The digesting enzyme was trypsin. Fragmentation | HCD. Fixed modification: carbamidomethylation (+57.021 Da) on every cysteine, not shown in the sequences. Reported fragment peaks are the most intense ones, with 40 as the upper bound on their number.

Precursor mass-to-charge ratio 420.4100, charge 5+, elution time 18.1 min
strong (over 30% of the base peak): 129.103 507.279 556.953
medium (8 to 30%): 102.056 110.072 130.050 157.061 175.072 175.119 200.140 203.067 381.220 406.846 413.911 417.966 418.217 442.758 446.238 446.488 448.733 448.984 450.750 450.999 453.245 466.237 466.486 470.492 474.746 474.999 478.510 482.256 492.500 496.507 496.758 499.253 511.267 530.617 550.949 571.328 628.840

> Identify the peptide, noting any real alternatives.
1. DSNLHSSTDKEQAERKPR - 99%

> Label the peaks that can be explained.
102.056 -> imm E | 110.072 -> imm H | 175.072 -> a2 | 175.119 -> y1 | 203.067 -> b2 | 381.220 -> y9+++ | 442.758 -> y7++ | 453.245 -> y11+++ | 482.256 -> y12+++ | 507.279 -> y8++ | 511.267 -> y13+++ | 556.953 -> y14+++ | 571.328 -> y9++ | 628.840 -> y10++

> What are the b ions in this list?
b2.

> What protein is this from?
MAP7 domain-containing protein 3 (MAP7D3, Q8IWC1), residues 228 to 245.

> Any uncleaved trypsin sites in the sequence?
2, after K10 and R15.

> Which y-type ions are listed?
y1, y7, y8, y9, y10, y11, y12, y13 and y14.